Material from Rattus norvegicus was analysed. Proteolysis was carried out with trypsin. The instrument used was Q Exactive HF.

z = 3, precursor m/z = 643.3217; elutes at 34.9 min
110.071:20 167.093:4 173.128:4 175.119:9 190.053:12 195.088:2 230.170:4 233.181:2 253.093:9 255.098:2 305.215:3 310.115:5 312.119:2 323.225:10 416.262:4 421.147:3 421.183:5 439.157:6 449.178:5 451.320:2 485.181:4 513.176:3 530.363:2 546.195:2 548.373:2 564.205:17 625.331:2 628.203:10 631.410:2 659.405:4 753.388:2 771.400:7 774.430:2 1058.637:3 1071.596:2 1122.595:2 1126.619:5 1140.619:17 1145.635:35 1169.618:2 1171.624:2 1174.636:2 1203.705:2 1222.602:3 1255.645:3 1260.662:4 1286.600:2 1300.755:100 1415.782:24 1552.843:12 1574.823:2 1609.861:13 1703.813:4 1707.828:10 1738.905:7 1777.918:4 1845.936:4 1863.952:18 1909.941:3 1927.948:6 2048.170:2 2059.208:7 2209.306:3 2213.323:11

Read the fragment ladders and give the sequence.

The neutral mass calculated from the precursor m/z 643.3217 and charge 3+ is 1926.943 Da.

With water plus a proton (19.018) as the starting point, the y ladder from the C-terminus reads:
y1 175.119: +156.101 = R
y3 416.262: +241.143 = perhaps L/I + Q (order unknown)
y(n) 771.400: +355.138 = a gap (residues unknown)
y(n) 1203.705: +432.305 = K(+304.21)
y(n) 1300.755: +97.050 = P
y(n) 1415.782: +115.027 = D
y(n) 1552.843: +137.061 = H
y(n) 1609.861: +57.018 = G
y(n) 1738.905: +129.044 = E
Whole peptide (MH+) minus the last y ion: 189.05 = M(+15.99) with the terminal +42.01

b ions, from the N-terminus, starting at a proton (1.007):
b1 190.053: +189.046 = M(+15.99) with the terminal +42.01
b(n) 513.176: +323.123 = perhaps H + W (order unknown)
b(n) 628.203: +115.027 = D
b(n) 1286.600: +658.397 = a gap (residues unknown)

From b 1286.600, y 771.400 and the neutral mass: 129.04 = E
From b 1286.600, y 416.262 and the neutral mass: 226.10 = perhaps E + P (order unknown)

The steps fix [Acetyl]-M[Oxidation]EGHDPK[TMTpro]E[226.10 Da][241.143 Da]R, where a mass stands for residues that they leave open.

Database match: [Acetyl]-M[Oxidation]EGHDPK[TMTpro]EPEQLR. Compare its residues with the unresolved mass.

PE accounts for the 226.10 gap (calc. 226.095).
QL accounts for the 241.143 gap (calc. 241.143).
Whole peptide: calculated 1926.943 Da, measured 1926.943.

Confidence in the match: firm, 99%
Peak labels: 110.071 (immonium H), 167.093 (internal-GH-CO), 175.119 (y(1)+), 190.053 (b(1)+), 195.088 (internal-GH), 253.093 (internal-HD), 255.098 (b(2)-CH4SO+), 305.215 (cleaved tag), 310.115 (internal-GHD), 312.119 (b(3)-CH4SO+), 416.262 (y(3)+), 439.157 (internal-EGHD), 449.178 (b(4)-CH4SO+), 485.181 (a(4)+), 513.176 (b(4)+), 530.363 (internal-PK[TMTpro]), 564.205 (b(5)-CH4SO+), 625.331 (y(5)-NH3+), 628.203 (b(5)+), 659.405 (internal-PK[TMTpro]E), 753.388 (y(6)-H2O+), 771.400 (y(6)+), 774.430 (internal-DPK[TMTpro]E), 1203.705 (y(7)+), 1222.602 (b(8)-CH4SO+), 1286.600 (b(8)+), 1300.755 (y(8)+), 1415.782 (y(9)+), 1552.843 (y(10)+), 1609.861 (y(11)+), 1738.905 (y(12)+), 1927.948 (precursor+)